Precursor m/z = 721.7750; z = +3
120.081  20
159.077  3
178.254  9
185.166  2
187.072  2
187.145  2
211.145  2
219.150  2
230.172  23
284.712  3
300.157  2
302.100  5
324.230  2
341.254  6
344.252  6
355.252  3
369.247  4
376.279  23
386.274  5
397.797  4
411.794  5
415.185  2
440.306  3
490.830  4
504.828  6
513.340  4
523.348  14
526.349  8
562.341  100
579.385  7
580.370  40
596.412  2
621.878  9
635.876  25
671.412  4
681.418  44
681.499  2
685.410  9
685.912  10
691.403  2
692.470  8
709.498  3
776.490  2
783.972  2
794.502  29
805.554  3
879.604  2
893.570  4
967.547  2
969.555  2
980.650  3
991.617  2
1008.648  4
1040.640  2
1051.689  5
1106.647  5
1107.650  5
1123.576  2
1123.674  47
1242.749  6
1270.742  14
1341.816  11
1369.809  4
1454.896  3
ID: (tmt)-RPLLLGEDFVLTGFK(tmt) - 99%
Modified residues: a TMT 6/10/11-plex tag on the N-terminus and a TMT 6/10/11-plex tag on K15
Chemical formula: C97[13C]8H169N21[15N]2O25
Mass error: +7.5 ppm
Explained intensity: 86%
Bond coverage: 13 of 14
From protein: Arsenate reductase and related (Dhaf_2269, B8FST9)
Location: 93-107
Taxon: Desulfitobacterium hafniense
Measured neutral mass: 2162.303 Da
Order taken from the database: P2-L3
Peak labels: 376.279 y1; 523.348 y2; 580.370 y3; 681.418 y4; 794.502 y5; 893.570 y6; 1040.640 y7; 386.274 b1; 596.412 b3; 709.498 b4; 355.252 b4 2+; 411.794 b5 2+; 879.604 b6; 440.306 b6 2+; 1008.648 b7; 504.828 b7 2+; 1123.674 b8; 562.341 b8 2+; 1270.742 b9; 635.876 b9 2+; 1369.809 b10; 685.410 b10 2+; 776.490 y5-H2O; 579.385 b3-NH3; 692.470 b4-NH3; 805.554 b5-NH3; 991.617 b7-NH3; 1106.647 b8-NH3; 681.499 a4; 980.650 a7; 1242.749 a9; 1341.816 a10; 159.077 internal-TG; 187.072 internal-GE; 211.145 internal-PL; 300.157 internal-LGE; 302.100 internal-GED; 324.230 internal-PLL; 415.185 internal-LGED; 120.081 imm(F); 230.172 tag ion; 685.912 b10 2+ 13C; 1107.650 b8-NH3 13C

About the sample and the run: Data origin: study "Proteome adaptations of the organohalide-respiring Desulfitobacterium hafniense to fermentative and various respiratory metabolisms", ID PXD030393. The sample under study is from Desulfitobacterium hafniense DCB-2. Experimental condition: strain: DCB-2; material: cells; extract: OFF-Gel peptide fraction; fraction: 07. For digestion, trypsin was used. Run on Orbitrap Fusion Lumos, fragmented with HCD.